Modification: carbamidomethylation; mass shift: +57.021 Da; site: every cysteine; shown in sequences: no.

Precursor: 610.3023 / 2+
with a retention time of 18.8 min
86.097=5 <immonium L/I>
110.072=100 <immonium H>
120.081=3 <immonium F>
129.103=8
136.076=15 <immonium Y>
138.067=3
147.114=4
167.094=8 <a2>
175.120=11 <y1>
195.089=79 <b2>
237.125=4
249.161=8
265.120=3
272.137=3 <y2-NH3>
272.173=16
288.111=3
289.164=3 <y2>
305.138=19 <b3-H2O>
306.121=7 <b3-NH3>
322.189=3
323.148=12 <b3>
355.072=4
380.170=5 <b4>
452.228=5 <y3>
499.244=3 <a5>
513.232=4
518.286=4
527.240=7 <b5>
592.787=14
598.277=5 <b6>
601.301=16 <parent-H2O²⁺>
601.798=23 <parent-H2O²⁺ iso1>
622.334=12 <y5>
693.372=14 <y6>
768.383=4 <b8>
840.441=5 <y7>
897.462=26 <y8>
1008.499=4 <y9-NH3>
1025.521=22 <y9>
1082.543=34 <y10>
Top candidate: HGQGFAGLYNR
Confidence in the match: confident
PTMs: none | Formula: C54H78N18O15 | Precursor error: +0.5 ppm | Explained intensity: 85% | Bond coverage: 9 of 10 | Neutral mass: 1218.590 Da

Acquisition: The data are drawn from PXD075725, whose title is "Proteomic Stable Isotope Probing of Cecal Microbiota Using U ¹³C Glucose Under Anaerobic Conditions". Sample details: organism: mouse cecal microbiota; treatment: 100% U-13C glucose labelling; medium: deoxygenated M9 medium with 0.3 g/L sodium thioglycolate; setting: anaerobic incubation. Peptides were produced with trypsin as the protease. Setup: Orbitrap Fusion Lumos, HCD.